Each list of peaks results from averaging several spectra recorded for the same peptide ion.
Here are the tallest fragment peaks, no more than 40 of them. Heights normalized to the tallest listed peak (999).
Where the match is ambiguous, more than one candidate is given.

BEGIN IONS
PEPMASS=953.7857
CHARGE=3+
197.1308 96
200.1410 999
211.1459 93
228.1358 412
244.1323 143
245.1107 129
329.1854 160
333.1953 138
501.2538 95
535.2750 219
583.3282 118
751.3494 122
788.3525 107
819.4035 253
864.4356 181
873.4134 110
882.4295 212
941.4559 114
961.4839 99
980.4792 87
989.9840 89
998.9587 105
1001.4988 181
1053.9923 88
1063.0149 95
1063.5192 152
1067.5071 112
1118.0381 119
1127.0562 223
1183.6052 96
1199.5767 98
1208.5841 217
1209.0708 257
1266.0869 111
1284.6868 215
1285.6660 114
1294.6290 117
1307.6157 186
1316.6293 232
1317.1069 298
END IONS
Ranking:
1. NLTDYGAFVDLGGVDGLLHITDMAWK, carrying a potassium ion in place of a proton (+37.956 Da) at an undetermined site	90%
From protein: Small ribosomal subunit protein bS1 (rpsA, P0AG67); Taxon: Escherichia coli
Peak assignments:
- a2+, 200.1410
- b2+, 228.1358
- b3+, 329.1854
- y2+, 333.1953
- y8++, 501.2538
- y4+, 535.2750
- y6+, 751.3494
- y7+, 864.4356
- y18-H2O++, 980.4792
- y8+, 1001.4988
- y19++, 1063.0149
- y19++ isotope, 1063.5192
- y21-H2O++, 1118.0381
- y21++, 1127.0562
- y22-H2O++, 1199.5767
- y22++, 1208.5841
- y22++ isotope, 1209.0708
- y23++, 1266.0869
- y11+, 1284.6868
- y24-H2O++, 1307.6157
- y24++, 1316.6293

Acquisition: The sample originates from Escherichia coli. Precursors were fragmented using HCD.